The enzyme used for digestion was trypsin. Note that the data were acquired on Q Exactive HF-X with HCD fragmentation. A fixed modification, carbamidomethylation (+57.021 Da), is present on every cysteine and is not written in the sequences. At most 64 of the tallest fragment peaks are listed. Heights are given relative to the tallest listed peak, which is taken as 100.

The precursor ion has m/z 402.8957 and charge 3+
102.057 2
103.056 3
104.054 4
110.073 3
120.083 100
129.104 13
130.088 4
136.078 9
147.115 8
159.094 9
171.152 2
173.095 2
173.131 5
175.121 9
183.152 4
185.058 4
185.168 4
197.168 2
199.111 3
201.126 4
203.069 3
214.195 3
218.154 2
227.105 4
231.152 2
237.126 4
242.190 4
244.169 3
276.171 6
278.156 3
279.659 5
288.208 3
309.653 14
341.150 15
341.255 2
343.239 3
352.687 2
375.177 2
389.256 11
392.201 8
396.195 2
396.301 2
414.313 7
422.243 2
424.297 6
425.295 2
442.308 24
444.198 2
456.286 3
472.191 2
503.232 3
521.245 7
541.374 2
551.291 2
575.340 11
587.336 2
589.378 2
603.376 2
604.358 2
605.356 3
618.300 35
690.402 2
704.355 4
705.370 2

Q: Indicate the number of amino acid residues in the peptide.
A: 10 residues.

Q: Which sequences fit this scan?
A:
1) KLTVFPENMK: almost certain

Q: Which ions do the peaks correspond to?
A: 120.083 is imm(F); 618.300 is y5; 442.308 is b4; 341.150 is int PEN; 309.653 is y5 2+; 129.104 is y1-H2O; 147.115 is y1; 392.201 is y3; 414.313 is a4; 521.245 is y4; 424.297 is b4-H2O; 173.131 is int TV-CO; 201.126 is int TV; 104.054 is imm(M); 227.105 is int PE; 130.088 is y1-NH3; 242.190 is b2; 503.232 is y4-H2O; 278.156 is y2; 343.239 is b3; 199.111 is int PE-CO; 214.195 is a2; 375.177 is y3-NH3; 472.191 is int PENM; 589.378 is b5; 102.057 is imm(E)

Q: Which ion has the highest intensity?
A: What appears at m/z 120.083 is imm(F), namely the immonium ion of phenylalanine.

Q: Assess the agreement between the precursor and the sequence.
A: The theoretical value, m/z 402.8899, yields a relative error of +14.4 ppm.

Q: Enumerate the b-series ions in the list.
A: b2, b3, b4 and b5.